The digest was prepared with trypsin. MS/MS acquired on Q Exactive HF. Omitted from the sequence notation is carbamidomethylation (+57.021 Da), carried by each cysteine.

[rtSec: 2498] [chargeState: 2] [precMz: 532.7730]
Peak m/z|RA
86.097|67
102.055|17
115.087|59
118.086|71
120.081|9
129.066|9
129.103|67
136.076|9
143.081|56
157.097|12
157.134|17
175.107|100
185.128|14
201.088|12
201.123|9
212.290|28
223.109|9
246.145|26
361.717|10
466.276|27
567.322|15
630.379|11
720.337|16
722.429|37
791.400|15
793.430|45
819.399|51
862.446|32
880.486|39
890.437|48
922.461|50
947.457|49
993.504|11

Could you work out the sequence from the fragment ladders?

Precursor (2+) at m/z 532.7730: neutral mass 1063.531 Da.

The y series goes from the C-terminus, and its starting value is water plus a proton (19.018):
y1 118.086: +99.068 = V
y2 175.107: +57.021 = G
y3 246.145: +71.038 = A
y? 793.430: +547.285 = residues left unassigned
y? 922.461: +129.031 = E
y? 993.504: +71.043 = A
Subtract the last y ion from the whole peptide (MH+): 71.03 = A

Series: b; read from: N-terminus; start: a proton (1.007):
b2 143.081: +142.074 = maybe A + A
b? 720.337: +577.256 = residues left unassigned
b? 819.399: +99.062 = V
b? 890.437: +71.038 = A
b? 947.457: +57.020 = G
From the last b ion to the whole peptide (MH+, less water): 99.07 = V

Between the cleavages of b 720.337 and y 793.430, by the precursor mass: 448.22 = residues left unassigned

These singly charged ions give only part of the sequence: AAE[448.22]VAGV.

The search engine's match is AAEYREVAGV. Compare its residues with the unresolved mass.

YRE weighs 448.207, for the gap of 448.22.
Whole peptide: calculated 1063.530 Da, measured 1063.531.

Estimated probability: 99%
Fragment matches: 102.055 [Imm-E]; 115.087 [a2]; 118.086 [y1]; 129.066 [internal AG]; 136.076 [Imm-Y]; 143.081 [b2]; 157.097 [y2-H2O]; 175.107 [y2]; 201.088 [internal AE]; 246.145 [y3]; 720.337 [b6]; 791.400 [a7]; 793.430 [y7]; 819.399 [b7]; 862.446 [a8]; 890.437 [b8]; 922.461 [y8]; 947.457 [b9]; 993.504 [y9]